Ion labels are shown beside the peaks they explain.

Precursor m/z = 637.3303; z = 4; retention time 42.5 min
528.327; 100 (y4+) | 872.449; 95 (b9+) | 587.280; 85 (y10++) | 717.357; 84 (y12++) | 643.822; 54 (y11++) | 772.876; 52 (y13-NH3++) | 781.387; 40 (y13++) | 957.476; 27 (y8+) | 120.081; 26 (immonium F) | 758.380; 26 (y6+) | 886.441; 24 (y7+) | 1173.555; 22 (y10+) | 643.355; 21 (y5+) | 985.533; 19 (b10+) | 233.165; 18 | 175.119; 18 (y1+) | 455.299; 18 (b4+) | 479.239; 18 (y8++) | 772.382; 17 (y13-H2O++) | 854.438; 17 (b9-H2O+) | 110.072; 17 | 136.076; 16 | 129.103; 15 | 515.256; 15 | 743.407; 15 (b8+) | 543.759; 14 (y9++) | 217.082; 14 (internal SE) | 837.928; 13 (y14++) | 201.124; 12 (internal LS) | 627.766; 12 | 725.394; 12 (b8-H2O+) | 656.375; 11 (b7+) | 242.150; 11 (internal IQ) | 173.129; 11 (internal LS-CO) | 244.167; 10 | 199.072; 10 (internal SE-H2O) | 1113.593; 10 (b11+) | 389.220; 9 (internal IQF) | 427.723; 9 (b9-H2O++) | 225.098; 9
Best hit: KNLVGSGSEIQFLSEAQDDPQKR (very strong, 99%)
PTMs: none
Calculated mass: 2545.2772 Da
Mass error: +5.8 ppm
Share of listed intensity explained: 89%
Source protein: UDP-glucuronic acid decarboxylase 1 (UXS1, Q8NBZ7)
Residues: 339-361

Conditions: The sample was obtained from Homo sapiens. The spectra were recorded with HCD fragmentation.